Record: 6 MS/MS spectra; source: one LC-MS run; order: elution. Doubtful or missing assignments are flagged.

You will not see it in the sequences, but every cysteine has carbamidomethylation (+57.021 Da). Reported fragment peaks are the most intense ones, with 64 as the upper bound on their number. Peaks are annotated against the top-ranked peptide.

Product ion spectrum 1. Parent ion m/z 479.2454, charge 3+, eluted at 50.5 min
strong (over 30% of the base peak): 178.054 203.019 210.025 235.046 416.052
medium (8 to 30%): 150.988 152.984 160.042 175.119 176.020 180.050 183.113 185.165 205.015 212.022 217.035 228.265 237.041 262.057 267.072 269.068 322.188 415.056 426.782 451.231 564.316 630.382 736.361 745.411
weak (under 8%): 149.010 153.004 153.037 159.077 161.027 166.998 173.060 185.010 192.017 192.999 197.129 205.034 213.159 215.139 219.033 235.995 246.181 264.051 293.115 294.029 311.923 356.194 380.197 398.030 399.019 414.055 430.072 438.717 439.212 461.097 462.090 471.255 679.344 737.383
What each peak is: 175.119 [y1], 322.188 [y2], 451.231 [y3], 564.316 [y4], 679.344 [y5], 736.361 [y6], 471.255 [b5], 438.717 [y8-H2O 2+], 439.212 [y8-NH3 2+], 183.113 [b2-NH3]
Candidate peptides:
  KADVGAGTGDLEFR | 0.90
Molecular formula: C61H98N18O22; Precursor error: +2.8 ppm; Explained intensity: 12%; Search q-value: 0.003

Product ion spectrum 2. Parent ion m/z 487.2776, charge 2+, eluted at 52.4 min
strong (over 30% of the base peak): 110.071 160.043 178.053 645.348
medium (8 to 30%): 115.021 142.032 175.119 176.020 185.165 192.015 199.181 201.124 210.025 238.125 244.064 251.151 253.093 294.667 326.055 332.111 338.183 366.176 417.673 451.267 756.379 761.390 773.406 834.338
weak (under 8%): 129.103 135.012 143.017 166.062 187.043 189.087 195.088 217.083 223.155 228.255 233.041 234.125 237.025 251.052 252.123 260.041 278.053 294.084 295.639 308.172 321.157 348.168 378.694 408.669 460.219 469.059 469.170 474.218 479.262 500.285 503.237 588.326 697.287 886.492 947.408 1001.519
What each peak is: 500.285 [y6], 761.390 [y8], 129.103 [y1-H2O], 201.124 [y2-NH3], 185.165 [a2]
Candidate peptides:
  VINFGAGPAK | 0.50

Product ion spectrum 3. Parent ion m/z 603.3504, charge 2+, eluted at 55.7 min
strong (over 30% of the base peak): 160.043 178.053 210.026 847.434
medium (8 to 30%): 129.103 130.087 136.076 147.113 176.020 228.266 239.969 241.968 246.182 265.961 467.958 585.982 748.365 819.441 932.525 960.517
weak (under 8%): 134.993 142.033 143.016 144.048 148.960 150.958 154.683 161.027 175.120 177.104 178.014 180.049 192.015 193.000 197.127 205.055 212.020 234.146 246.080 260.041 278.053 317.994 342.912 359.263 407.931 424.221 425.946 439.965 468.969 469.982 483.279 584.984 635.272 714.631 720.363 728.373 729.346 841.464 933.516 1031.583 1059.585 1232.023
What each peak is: 147.113 [y1], 246.182 [y2], 359.263 [y3], 748.365 [b6], 847.434 [b7], 424.221 [b7 2+], 960.517 [b8], 1059.585 [b9], 129.103 [y1-H2O], 130.087 [y1-NH3], 819.441 [a7], 932.525 [a8], 136.076 [immonium Y]
Candidate peptides:
  ERGEYIVIVK | 0.75

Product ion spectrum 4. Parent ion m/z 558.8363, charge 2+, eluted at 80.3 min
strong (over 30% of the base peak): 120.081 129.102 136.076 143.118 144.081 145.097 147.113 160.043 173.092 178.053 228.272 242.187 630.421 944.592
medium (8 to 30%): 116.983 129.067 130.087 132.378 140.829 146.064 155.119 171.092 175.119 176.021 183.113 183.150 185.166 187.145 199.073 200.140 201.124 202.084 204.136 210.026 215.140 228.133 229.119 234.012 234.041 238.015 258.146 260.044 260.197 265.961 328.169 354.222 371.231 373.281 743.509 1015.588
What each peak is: 147.113 [y1], 260.197 [y2], 373.281 [y3], 630.421 [y6], 743.509 [y7], 173.092 [b2], 129.102 [y1-H2O], 130.087 [y1-NH3], 242.187 [y2-H2O], 145.097 [a2], 258.146 [int(LGS)], 371.231 [int(LGSI)]
Candidate peptides:
  TASNLGSILLK | 0.95
Molecular formula: C49H89N13O16; Precursor error: +2.7 ppm; Explained intensity: 36%; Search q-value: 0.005

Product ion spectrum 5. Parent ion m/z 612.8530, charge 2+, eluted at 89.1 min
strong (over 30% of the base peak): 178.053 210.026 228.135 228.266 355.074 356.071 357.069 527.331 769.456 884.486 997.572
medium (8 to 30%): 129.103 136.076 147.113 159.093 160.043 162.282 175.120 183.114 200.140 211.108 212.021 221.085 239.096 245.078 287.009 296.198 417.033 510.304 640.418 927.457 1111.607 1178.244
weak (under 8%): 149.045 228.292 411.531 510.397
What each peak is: 175.120 [y1], 527.331 [y5], 640.418 [y6], 769.456 [y7], 884.486 [y8], 997.572 [y9], 1111.607 [y10], 228.135 [b2], 510.304 [y5-NH3], 211.108 [b2-NH3], 200.140 [a2], 245.078 [int(DE)]
Candidate peptides:
  INLDELPGVVR | 0.99
Molecular formula: C54H93N15O17; Precursor error: +3.3 ppm; Explained intensity: 43%; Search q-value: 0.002

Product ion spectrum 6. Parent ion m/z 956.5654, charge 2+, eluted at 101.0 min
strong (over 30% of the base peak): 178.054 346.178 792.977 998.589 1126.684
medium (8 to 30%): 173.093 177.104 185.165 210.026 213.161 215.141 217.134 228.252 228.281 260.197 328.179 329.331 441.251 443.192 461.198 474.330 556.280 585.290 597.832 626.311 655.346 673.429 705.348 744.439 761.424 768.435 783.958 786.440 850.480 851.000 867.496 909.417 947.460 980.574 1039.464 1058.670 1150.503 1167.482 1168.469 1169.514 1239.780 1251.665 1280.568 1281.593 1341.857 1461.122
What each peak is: 260.197 [y2], 474.330 [y4], 673.429 [y6], 998.589 [y9], 1126.684 [y10], 1239.780 [y11], 744.439 [y13 2+], 792.977 [y14 2+], 850.480 [y15 2+], 213.161 [b2], 786.440 [b7], 980.574 [y9-H2O], 783.958 [y14-H2O 2+], 655.346 [b6-H2O], 768.435 [b7-H2O], 761.424 [b14-H2O 2+], 185.165 [a2], 215.141 [int(TI)], 346.178 [int(PFT)], 626.311 [int(PIDAQT)]
Candidate peptides:
  VIDPFTIKPIDAQTIIK | 0.98
Molecular formula: C90H150N20O25; Precursor error: +4.3 ppm; Explained intensity: 51%; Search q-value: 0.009

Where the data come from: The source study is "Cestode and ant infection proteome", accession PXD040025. Derived from Temnothorax nylanderi. Haemolymph in ammonium bicarbonate, reduced (DTT), alkylated (iodoacetamide), LysC/trypsin digested, C18 StageTip; nanoLC 50 cm C18, 90 min gradient, Orbitrap Exploris 480 Top20 DDA with HCD. Peptides were generated by digestion with trypsin. Frag. method: HCD.